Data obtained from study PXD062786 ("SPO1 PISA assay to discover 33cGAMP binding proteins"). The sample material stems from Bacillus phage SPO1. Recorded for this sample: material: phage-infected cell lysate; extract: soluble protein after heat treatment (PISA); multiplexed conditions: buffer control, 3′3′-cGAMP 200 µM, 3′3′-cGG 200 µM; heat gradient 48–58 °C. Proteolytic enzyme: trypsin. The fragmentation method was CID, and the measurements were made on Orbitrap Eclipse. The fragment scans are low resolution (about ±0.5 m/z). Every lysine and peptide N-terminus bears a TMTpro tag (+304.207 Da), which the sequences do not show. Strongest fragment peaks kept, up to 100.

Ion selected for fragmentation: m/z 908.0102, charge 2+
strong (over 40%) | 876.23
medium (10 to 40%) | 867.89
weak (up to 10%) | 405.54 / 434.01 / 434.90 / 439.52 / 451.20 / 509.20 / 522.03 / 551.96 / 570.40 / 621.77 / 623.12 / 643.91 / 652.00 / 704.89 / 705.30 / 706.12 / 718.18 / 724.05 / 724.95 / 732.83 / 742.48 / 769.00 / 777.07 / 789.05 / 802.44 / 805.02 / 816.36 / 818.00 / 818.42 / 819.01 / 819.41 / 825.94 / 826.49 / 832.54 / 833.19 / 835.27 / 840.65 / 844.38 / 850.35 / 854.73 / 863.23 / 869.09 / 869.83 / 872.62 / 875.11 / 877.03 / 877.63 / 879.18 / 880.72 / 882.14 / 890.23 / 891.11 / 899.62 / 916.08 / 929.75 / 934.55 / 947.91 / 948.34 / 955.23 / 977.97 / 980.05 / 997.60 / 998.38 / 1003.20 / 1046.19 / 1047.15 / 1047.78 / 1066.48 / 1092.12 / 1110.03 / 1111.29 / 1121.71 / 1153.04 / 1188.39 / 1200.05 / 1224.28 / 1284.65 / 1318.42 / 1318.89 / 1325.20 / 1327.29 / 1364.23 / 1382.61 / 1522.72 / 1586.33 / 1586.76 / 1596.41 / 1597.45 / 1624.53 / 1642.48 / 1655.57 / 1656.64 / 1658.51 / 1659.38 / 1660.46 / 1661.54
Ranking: {"EGTLIEVM[Oxidation]NGK": "90%"}
Molecular formula: C66[13C]14H137N15[15N]4O25S; Theoretical neutral mass: 1814.0105 Da; Mass error: -2.6 ppm; Intensity explained: 3%; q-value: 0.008; Observed mass: 1814.006 Da; Order not shown by the fragments: E1-I5, E6-V7, M8-K11
Interpreted peaks: y4 769.00, b5 818.00